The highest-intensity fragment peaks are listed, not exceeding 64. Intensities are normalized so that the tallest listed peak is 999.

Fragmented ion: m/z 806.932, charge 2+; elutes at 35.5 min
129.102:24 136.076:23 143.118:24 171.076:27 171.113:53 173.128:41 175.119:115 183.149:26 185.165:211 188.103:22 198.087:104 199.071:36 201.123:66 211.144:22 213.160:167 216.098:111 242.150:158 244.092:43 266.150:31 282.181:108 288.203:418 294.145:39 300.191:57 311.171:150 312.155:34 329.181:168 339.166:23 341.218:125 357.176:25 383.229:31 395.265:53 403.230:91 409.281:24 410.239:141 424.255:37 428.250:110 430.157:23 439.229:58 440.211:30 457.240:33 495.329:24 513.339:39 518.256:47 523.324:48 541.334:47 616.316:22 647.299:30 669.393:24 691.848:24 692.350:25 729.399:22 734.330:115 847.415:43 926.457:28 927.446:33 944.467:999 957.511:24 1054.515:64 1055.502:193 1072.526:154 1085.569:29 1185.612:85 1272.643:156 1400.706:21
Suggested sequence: VLQSLQPISEDDLR
Match probability: 0.99
Modified residues: none | Chemical formula: C69H117N19O25 | Matched intensity: 83% | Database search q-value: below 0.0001 | Source protein: Glucose-6-phosphate 1-dehydrogenase (zwf, B6ERV7) | Position in protein: 272-285 | Taxon: Aliivibrio salmonicida | Neutral mass: 1611.849 Da
Explained peaks: y(8) at 944.47, y(2) at 288.20, a(2) at 185.17, y(9)-NH3 at 1055.50, int(LQS) at 329.18, b(2) at 213.16, int(LQ) at 242.15, y(11) at 1272.64, y(9) at 1072.53, int(LQS-H2O) at 311.17, b(4)-H2O at 410.24, b(3) at 341.22, y(6) at 734.33, y(1) at 175.12, int(QS) at 216.10, b(4) at 428.25, int(QS-H2O) at 198.09, y(3) at 403.23, y(10) at 1185.61, int(SL) at 201.12, y(9)-H2O at 1054.52, b(5)-H2O at 523.32, y(4) at 518.26, b(5) at 541.33, y(7) at 847.42, int(SL-CO) at 173.13, a(5) at 513.34, int(QSLQ) at 457.24, y(8)-NH3 at 927.45, y(5) at 647.30, y(8)-H2O at 926.46, int(PI-CO) at 183.15, y(12)-H2O++ isotope at 692.35, y(12)-H2O++ at 691.85, b(6) at 669.39, int(QS-CO) at 188.10, int(PI) at 211.14, y(12) at 1400.71
Likely co-fragmented peptide: NEADVQDLLNAGAQR (2+, m/z 807.40): b(2) at 244.09, b(4) at 430.16, y(6) at 616.32, y(7) at 729.40, y(9) at 957.51, y(10) at 1085.57

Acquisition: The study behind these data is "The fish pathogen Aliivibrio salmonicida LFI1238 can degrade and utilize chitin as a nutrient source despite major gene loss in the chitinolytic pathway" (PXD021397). Sample origin: Aliivibrio salmonicida LFI1238. Sample conditions: strain: LFI1238; medium: minimal medium with 1% beta-chitin as sole carbon source; time: mid-exponential phase. The proteins were cleaved with trypsin. MS/MS on Q Exactive, fragmentation by HCD.